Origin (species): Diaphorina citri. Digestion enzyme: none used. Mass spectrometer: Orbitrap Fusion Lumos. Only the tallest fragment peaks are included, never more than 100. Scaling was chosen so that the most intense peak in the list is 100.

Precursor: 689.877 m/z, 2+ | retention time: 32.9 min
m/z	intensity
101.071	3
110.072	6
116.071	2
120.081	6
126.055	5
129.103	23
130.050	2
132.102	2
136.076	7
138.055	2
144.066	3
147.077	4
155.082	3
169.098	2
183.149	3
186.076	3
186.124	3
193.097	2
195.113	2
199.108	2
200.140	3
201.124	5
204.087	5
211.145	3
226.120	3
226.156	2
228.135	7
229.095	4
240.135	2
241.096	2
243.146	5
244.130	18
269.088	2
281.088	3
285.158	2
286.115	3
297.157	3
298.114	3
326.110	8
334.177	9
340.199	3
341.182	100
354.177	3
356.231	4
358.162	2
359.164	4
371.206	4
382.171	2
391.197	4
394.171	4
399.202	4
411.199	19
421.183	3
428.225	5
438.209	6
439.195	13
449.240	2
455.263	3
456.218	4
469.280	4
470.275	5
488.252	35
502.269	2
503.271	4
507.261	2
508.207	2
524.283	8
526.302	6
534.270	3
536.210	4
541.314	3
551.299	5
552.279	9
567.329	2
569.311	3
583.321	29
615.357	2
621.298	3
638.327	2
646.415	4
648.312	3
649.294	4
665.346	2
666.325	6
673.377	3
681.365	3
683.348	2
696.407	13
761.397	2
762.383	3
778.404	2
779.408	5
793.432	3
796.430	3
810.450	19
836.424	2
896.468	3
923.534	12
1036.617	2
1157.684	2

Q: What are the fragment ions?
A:
101.071  imm(Q)
130.050  y1-NH3
147.077  y1
186.124  GK internal
195.113  PP internal
200.140  LN-CO internal
226.120  y2-H2O
226.156  KP internal
228.135  LN internal
229.095  b3
243.146  GGK internal
244.130  y2
269.088  b4-NH3
285.158  NLG internal
286.115  b4
326.110  b5-NH3
340.199  GGKP internal
341.182  y3
356.231  LGGK internal
428.225  a6
438.209  b6-H2O
439.195  b6-NH3
456.218  b6
469.280  y4
526.302  y5
541.314  a7
551.299  b7-H2O
552.279  b7-NH3
569.311  b7
583.321  y6
666.325  b8-NH3
681.365  prec-NH3²⁺
683.348  b8
696.407  y7
779.408  b9-NH3
796.430  b9
810.450  y8
836.424  b10-NH3
923.534  y9
1036.617  y10

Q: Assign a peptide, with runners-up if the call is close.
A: GGNGGLLNLGGKPPQ, almost certain

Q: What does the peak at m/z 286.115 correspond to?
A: m/z 286.115, ion b4, the first 4 residues (GGNG), charge 1+.